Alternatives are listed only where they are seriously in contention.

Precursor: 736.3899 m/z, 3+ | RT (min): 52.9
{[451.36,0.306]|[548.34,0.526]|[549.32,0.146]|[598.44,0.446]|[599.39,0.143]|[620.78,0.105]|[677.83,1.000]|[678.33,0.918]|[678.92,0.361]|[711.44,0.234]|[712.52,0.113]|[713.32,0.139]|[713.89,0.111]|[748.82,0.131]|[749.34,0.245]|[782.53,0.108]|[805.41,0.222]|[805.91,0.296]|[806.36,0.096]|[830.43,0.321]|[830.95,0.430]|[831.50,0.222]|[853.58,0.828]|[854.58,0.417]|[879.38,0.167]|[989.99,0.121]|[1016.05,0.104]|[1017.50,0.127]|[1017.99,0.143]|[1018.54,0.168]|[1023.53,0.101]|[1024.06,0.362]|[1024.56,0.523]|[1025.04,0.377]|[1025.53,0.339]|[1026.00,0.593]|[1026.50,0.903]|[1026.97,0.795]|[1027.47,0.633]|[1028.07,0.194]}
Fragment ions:
  451.36 y(1) +K[TMTpro]
  598.44 y(2) +F
  782.53 y(4) +AL
  853.58 y(5) +A
  830.43 y(11)++
  548.34 b(2) +[TMTpro]-QD
  620.78 b(7)++
  677.83 b(8)++ +D
  713.32 b(9)++ +A
  805.41 b(11)++ +AL
  711.44 b(3) or y(3)
  748.82 b(10)++ or y(10)++
  599.39 y(2) isotope
  854.58 y(5) isotope
Best hit: [TMTpro]-QDYNREEDAALFK[TMTpro] [confident]
Modified residues: a TMTpro tag on the N-terminus and a TMTpro tag on K13
Elemental formula: C85[13C]14H153N21[15N]4O31
Cleavages seen: 6 of 12
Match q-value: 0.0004
From protein: Interferon regulatory factor 4 (IRF4, Q15306)
Protein's organism: Homo sapiens
Precursor neutral mass: 2206.148 Da

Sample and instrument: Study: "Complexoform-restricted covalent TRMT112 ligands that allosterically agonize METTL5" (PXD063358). Organism(s): Homo sapiens. Sample conditions: strain: Ramos; material: cells; extract: streptavidin enrichment of probe-labelled proteins (protein-directed ABPP); method: TMT multiplex, MS3, Orbitrap; multiplexed conditions: DMSO or competitors FWG-1A, FWG-1B, FWG-2A, FWG-2B (50 µM, 3 h) followed by alkyne probes FWG-3A, FWG-3B, FWG-4A, FWG-4B (10 µM, 1 h); fraction: 05. Enzyme: trypsin. Note that fragmentation was by CID. Expect fragment mass errors of up to 0.5 m/z.